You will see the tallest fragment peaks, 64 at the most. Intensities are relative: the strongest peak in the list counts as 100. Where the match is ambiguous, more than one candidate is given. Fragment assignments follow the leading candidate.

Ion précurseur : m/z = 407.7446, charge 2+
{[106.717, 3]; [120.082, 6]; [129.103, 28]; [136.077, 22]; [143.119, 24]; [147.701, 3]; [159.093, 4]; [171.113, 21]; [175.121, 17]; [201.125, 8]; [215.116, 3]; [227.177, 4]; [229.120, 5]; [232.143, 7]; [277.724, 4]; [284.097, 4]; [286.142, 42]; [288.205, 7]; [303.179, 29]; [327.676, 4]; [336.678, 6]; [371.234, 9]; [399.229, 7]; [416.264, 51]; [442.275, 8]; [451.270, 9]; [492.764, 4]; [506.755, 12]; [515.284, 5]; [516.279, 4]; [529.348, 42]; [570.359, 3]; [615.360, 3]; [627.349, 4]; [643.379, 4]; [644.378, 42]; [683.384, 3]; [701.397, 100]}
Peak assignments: y1 = 175.121, y2 = 232.143, y3 = 303.179, y4 = 416.264, y5 = 529.348, y6 = 644.378, y7 = 701.397, b2 = 171.113, b3 = 286.142, b4 = 399.229, y2-NH3 = 215.116, y6-NH3 = 627.349, y7-H2O = 683.384, a2 = 143.119, a4 = 371.234, DL-CO internal = 201.125, LL internal = 227.177, DL internal = 229.120
Peptide matches:
#1 LGDLLAGR - 0.99
Formula: C35H63N11O11 | Calculated mass: 813.4709 Da | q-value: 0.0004 | Precursor neutral mass: 813.475 Da

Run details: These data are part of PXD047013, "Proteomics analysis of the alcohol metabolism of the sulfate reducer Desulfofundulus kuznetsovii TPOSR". Organism: Desulfofundulus sp. TPOSR. Recorded for this sample: strain: TPOSR (DSM 110707); genome: GCF_011393055.1; material: cells; treatment: methanol (20 mM) as electron donor; time: mid-exponential phase. Proteins were cut into peptides with trypsin. How were the spectra acquired? On Orbitrap Exploris 480, using HCD.